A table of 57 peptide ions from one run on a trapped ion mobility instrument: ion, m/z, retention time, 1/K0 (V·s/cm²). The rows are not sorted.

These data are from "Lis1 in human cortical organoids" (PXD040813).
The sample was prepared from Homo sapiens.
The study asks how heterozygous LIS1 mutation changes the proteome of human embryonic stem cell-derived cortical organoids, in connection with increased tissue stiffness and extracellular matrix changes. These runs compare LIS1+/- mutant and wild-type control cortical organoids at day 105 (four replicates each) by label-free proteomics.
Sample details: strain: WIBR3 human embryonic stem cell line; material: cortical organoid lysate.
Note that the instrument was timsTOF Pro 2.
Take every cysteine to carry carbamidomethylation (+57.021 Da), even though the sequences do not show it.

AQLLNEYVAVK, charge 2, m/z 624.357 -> 1/K0 0.938, RT 46.6 min
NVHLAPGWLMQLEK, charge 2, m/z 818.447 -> 1/K0 1.050, RT 65.3 min
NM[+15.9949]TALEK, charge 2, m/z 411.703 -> 1/K0 0.745, RT 18.5 min
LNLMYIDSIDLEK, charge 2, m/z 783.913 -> 1/K0 1.015, RT 72.2 min
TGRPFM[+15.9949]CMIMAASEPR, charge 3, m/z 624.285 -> 1/K0 0.803, RT 72.1 min
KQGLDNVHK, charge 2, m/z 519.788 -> 1/K0 0.800, RT 1.7 min
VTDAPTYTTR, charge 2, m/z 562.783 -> 1/K0 0.855, RT 14.2 min
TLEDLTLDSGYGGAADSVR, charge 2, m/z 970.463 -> 1/K0 1.099, RT 56.4 min
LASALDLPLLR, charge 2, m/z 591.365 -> 1/K0 0.870, RT 69.7 min
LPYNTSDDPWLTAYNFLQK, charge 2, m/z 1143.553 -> 1/K0 1.200, RT 84.8 min
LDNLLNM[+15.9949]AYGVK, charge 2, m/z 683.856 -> 1/K0 0.946, RT 50.7 min
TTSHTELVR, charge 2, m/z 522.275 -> 1/K0 0.831, RT 5.3 min
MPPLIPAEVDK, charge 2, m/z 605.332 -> 1/K0 0.885, RT 51.5 min
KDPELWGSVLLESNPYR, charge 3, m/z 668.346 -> 1/K0 0.878, RT 67.3 min
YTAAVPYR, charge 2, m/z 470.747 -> 1/K0 0.778, RT 22.9 min
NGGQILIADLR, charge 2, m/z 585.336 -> 1/K0 0.888, RT 49.5 min
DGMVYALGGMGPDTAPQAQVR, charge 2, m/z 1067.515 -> 1/K0 1.152, RT 59.5 min
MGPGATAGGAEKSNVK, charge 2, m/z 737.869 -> 1/K0 1.000, RT 8.5 min
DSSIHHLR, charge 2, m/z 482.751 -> 1/K0 0.809, RT 3.7 min
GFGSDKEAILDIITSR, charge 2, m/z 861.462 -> 1/K0 1.052, RT 67.8 min
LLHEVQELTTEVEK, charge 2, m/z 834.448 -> 1/K0 1.057, RT 56.5 min
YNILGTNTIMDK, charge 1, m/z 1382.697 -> 1/K0 1.541, RT 52.5 min
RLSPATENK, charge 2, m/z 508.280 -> 1/K0 0.835, RT 3.8 min
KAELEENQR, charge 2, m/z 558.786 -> 1/K0 0.846, RT 3.7 min
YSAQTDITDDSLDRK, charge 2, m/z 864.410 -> 1/K0 1.048, RT 27.3 min
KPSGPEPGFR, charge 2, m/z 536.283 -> 1/K0 0.843, RT 9.8 min
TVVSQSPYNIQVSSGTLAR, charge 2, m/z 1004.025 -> 1/K0 1.104, RT 49.8 min
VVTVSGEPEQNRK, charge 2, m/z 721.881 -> 1/K0 0.940, RT 9.4 min
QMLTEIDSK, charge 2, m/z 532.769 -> 1/K0 0.864, RT 27.2 min
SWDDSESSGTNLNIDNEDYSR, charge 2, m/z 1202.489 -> 1/K0 1.171, RT 48.0 min
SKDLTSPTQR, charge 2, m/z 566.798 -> 1/K0 0.854, RT 4.3 min
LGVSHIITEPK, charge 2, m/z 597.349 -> 1/K0 0.931, RT 30.1 min
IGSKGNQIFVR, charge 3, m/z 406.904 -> 1/K0 0.720, RT 19.3 min
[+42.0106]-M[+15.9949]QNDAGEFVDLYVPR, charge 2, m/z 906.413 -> 1/K0 1.126, RT 72.2 min
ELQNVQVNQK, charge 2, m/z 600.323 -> 1/K0 0.892, RT 14.7 min
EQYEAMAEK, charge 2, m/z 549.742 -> 1/K0 0.850, RT 14.0 min
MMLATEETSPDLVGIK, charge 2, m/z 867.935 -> 1/K0 1.097, RT 58.8 min
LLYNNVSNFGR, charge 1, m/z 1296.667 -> 1/K0 1.529, RT 43.8 min
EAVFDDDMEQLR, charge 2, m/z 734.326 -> 1/K0 0.970, RT 50.3 min
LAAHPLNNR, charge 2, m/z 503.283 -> 1/K0 0.814, RT 7.2 min
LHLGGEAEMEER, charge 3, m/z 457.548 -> 1/K0 0.714, RT 25.0 min
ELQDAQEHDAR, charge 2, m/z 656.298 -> 1/K0 0.933, RT 4.2 min
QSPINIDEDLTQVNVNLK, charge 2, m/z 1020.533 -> 1/K0 1.137, RT 66.0 min
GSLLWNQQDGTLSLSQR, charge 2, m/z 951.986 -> 1/K0 1.106, RT 58.8 min
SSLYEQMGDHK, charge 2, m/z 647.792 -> 1/K0 0.904, RT 17.5 min
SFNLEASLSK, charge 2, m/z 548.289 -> 1/K0 0.836, RT 43.9 min
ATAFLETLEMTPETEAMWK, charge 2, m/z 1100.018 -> 1/K0 1.174, RT 81.7 min
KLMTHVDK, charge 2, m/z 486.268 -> 1/K0 0.806, RT 4.0 min
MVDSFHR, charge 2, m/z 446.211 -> 1/K0 0.774, RT 10.0 min
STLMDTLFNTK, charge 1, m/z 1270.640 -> 1/K0 1.541, RT 63.9 min
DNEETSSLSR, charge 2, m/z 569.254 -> 1/K0 0.845, RT 10.2 min
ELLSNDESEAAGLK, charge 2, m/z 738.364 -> 1/K0 0.961, RT 38.8 min
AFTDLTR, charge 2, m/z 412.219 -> 1/K0 0.741, RT 25.2 min
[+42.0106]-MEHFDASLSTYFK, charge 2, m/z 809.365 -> 1/K0 1.035, RT 71.5 min
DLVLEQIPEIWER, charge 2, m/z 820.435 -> 1/K0 1.005, RT 83.5 min
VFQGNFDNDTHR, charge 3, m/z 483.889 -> 1/K0 0.734, RT 18.4 min
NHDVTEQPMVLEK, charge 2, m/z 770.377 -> 1/K0 1.022, RT 27.3 min